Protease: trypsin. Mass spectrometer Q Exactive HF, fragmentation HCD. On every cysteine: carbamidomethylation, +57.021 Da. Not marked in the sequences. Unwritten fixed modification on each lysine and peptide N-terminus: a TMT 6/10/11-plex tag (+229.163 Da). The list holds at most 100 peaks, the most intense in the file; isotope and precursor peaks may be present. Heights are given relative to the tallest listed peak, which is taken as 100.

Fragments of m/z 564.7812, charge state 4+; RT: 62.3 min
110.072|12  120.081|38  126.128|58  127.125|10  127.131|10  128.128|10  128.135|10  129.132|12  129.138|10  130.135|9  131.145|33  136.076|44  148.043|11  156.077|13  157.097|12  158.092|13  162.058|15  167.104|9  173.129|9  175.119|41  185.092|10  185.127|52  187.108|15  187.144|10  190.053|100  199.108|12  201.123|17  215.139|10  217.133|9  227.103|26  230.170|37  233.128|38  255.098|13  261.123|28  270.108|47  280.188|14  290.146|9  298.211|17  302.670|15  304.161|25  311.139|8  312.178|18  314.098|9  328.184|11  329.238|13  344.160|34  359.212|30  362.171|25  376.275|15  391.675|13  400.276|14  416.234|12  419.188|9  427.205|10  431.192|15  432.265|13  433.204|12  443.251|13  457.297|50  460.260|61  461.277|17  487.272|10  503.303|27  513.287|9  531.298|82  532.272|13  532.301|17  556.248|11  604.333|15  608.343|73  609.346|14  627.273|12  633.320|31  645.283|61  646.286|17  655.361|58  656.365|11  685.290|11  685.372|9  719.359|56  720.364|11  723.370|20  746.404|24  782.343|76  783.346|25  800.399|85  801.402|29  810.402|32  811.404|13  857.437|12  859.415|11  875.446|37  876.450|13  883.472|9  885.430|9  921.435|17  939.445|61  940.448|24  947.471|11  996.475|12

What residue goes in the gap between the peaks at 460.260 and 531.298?
Measured gap 71.038 versus residue mass 71.037: a match to alanine (A).

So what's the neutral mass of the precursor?
2255.096 Da. Working: subtract the proton mass 1.00728 from the m/z, then multiply by 4.

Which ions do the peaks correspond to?
156.077 y1, 312.178 y2, 427.205 y3, 556.248 y4, 685.290 y5, 782.343 y6, 391.675 y6++, 996.475 y8, 359.212 b1, 460.260 b2, 531.298 b3, 685.372 b5, 800.399 b6, 513.287 b3-H2O, 432.265 a2, 503.303 a3, 270.108 int. PGD, 344.160 int. PYT-H2O, 362.171 int. PYT, 627.273 int. PEEDR, 110.072 imm(H), 136.076 imm(Y), 230.170 whole tag, 126.128 reporter, 127.125 reporter, 127.131 reporter, 128.128 reporter, 128.135 reporter, 129.132 reporter, 129.138 reporter, 130.135 reporter, 131.145 reporter, 532.301 b3 isotope, 783.346 y6 isotope, 801.402 b6 isotope

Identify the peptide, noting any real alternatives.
{"ETAPGDISPYTIPEEDRH": 0.99}

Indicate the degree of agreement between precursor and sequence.
A theoretical m/z of 564.7800 puts the error at +2.1 ppm.

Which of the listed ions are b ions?
b1, b2, b3, b5 and b6.